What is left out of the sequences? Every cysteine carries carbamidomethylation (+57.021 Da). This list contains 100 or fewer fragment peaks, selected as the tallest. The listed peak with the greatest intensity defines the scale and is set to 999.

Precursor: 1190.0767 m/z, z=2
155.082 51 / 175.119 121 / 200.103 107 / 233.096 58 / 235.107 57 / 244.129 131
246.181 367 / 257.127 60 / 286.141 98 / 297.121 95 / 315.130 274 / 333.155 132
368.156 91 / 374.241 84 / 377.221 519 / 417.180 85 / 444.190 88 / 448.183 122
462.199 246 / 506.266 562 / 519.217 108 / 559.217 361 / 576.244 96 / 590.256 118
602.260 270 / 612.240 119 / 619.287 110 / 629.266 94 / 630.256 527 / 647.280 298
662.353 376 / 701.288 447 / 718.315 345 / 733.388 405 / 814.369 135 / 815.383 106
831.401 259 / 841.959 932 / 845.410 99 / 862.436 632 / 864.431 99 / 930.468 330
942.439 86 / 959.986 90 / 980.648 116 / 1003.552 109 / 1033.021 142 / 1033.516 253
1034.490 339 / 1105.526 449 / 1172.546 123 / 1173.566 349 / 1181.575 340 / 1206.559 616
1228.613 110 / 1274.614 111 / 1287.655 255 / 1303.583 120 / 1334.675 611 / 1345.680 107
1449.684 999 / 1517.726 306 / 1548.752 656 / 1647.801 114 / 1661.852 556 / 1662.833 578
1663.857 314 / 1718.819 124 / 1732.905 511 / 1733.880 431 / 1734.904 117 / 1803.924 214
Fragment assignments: y_14 = 1449.68 | y_15 = 1548.75 | y_8 = 862.44 | y_12 = 1206.56 | y_13 = 1334.68 | y_4 = 506.27 | y_16 = 1661.85 | b_7-17 = 630.26 | y_3 = 377.22 | y_17 = 1732.91 | y_11 = 1105.53 | b_8-17 = 701.29 | y_7 = 733.39 | y_6 = 662.35 | y_2 = 246.18 | b_6-17 = 559.22 | b_8 = 718.32 | p-17^2+ = 1181.58 | y_10 = 1034.49 | b_10 = 930.47 | b_16 = 1517.73 | b_7 = 647.28 | b_4 = 315.13 | b_9 = 831.40 | y_20^2+ 13C = 1033.52 | b_5 = 462.20 | y_18 = 1803.92 | y_20^2+ = 1033.02 | b_9-17 = 814.37 | int FNA = 333.16 | int DK = 244.13 | int ADFN = 448.18 | a_7 = 619.29 | b_14 = 1345.68 | b_3 = 200.10 | b_17-17^2+ = 815.38 | y_8-17 = 845.41 | int GVE = 286.14 | b_6 = 576.24 | b_4-18 = 297.12 | b_7-18 = 629.27 | b_5-18 = 444.19 | int GVEM = 417.18 | int NAA = 257.13
Best hit: GAADFNAALVDKTAGDEAGVEMVK (confidence 99%)
Modifications: none
Calculated monoisotopic mass: 2378.1424 Da
Matched intensity: 72%
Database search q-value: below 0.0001
Species: Ruegeria pomeroyi
Residues the ladder does not order: G1-A3, G15-D16, G19-V20, V23-K24

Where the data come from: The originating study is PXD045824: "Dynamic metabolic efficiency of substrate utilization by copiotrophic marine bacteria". Species in the dataset: Alteromonas macleodii and Ruegeria pomeroyi DSS-3. Recorded for this sample: strain: DSS-3; material: cells; medium: acetate. Proteolysis: trypsin. Acquired on Orbitrap Fusion.